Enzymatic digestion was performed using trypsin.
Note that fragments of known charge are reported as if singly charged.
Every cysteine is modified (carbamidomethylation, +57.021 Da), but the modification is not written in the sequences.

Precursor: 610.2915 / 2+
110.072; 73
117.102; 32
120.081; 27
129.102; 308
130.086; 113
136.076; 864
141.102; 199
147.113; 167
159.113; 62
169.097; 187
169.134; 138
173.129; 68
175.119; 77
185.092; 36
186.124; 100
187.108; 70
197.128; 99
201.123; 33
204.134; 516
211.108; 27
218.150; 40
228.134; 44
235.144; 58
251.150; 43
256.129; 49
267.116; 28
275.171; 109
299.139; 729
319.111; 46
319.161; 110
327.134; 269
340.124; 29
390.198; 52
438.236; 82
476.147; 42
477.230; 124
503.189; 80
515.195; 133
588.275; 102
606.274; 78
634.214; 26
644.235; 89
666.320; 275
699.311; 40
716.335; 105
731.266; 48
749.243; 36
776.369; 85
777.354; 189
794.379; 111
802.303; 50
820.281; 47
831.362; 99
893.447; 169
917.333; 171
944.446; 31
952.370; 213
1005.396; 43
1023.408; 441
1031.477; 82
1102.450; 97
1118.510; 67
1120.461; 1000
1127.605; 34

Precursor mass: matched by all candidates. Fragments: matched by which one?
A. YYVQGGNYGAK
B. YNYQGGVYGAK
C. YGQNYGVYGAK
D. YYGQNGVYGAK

A

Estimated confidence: 0.99
Matched peaks:
- y1, 147.113
- y2, 218.150
- y3, 275.171
- y4, 438.236
- y7, 666.320
- y8, 794.379
- y9, 893.447
- b2, 327.134
- y1-H2O, 129.102
- y1-NH3, 130.086
- y2-NH3, 201.123
- y8-NH3, 777.354
- a2, 299.139
- Imm-Y, 136.076